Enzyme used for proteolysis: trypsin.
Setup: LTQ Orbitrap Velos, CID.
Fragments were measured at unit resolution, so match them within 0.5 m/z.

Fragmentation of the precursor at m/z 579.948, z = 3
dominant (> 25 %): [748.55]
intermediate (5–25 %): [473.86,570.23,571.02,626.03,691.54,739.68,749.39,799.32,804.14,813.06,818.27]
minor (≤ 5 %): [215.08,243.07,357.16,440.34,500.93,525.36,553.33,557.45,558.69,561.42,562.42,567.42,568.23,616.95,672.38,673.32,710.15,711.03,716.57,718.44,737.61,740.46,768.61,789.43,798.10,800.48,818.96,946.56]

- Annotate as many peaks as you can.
  - 215.08: a2
- 243.07: b2
- 357.16: b3
- 500.93: y9^2+
- 626.03: y11^2+
- 672.38: y6
- 691.54: y12^2+
- 748.55: y13^2+
- 813.06: y14^2+

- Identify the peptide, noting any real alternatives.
  LENMSYSQLM(+15.99)GALHK - 0.99

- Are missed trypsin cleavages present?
  None were missed.

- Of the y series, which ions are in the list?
  y6, y9, y11, y12, y13 and y14.